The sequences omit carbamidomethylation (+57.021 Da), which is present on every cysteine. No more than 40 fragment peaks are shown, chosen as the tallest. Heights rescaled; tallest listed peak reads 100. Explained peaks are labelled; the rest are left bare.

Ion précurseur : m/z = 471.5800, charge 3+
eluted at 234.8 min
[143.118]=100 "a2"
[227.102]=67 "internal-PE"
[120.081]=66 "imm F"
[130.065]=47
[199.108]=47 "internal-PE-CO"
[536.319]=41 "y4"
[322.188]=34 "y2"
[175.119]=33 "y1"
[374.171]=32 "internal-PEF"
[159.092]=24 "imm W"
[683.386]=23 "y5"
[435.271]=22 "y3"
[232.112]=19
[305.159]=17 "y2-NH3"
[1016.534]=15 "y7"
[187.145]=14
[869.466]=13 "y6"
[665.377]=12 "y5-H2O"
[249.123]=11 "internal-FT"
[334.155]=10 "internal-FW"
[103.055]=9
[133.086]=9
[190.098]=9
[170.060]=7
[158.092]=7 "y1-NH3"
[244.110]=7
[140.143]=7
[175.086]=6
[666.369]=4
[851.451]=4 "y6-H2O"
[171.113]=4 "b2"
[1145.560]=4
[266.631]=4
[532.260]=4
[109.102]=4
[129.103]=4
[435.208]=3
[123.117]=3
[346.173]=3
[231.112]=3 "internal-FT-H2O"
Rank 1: GIPEFWFTIFR
Chance of being right: 90%
Modified residues: none | Molecular formula: C72H97N15O15 | Calculated mass: 1411.7289 Da | Explained intensity: 78% | Bonds covered: 8 of 10 | Protein: Nucleosome assembly protein 1-like 4 (NAP1L4, Q99733) | Protein positions: 158-168 | Taxon: Homo sapiens | Measured neutral mass: 1411.718 Da

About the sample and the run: This sample is of Homo sapiens origin. Conditions of this sample: material: primary fibroblasts; treatment: untreated control; extract: cytoplasmic fraction; method: LC-MS/MS data-dependent, Q Exactive, label-free. The peptides come from proteins digested with trypsin. MS2 fragmentation method: HCD.